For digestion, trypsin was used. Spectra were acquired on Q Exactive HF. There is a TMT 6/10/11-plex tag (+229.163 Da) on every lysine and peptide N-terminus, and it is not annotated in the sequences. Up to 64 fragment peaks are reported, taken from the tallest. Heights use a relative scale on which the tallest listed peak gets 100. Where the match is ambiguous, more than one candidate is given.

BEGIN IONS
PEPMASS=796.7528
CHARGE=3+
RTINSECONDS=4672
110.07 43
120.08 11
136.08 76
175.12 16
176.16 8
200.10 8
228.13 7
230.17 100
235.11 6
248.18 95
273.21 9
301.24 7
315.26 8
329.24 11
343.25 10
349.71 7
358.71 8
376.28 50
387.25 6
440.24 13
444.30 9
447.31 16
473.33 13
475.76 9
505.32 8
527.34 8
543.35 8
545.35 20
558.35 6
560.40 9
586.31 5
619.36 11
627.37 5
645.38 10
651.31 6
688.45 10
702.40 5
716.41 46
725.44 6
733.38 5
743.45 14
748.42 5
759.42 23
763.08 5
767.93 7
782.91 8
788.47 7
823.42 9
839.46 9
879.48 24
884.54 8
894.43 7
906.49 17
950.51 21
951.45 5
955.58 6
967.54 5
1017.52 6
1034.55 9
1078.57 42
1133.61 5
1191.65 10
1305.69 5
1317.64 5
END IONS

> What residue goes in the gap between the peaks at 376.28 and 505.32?
For a gap of 129.04, the match is glutamate (E), with residue mass 129.04.

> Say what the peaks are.
- cleaved tag, 230.17
- immonium Y, 136.08
- y1, 376.28
- b5, 716.41
- b8, 1078.57
- b6, 879.48
- y5-64, 759.42
- b7, 950.51
- y6-64, 906.49
- y3, 619.36
- immonium F, 120.08
- b1, 329.24
- b9, 1191.65
- b4, 645.38
- y5, 823.42
- y7-64, 1034.55
- y2, 505.32
- a1, 301.24
- b3, 558.35
- y8-64, 1133.61
- y4-64, 702.40
- b4-18, 627.37

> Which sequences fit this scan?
{"VTQSAYAQIVQFGM(+15.99)NEK": "confident"}

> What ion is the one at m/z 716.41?
For m/z 716.41, the assignment is b5: the first 5 residues (VTQSA), charge 1+.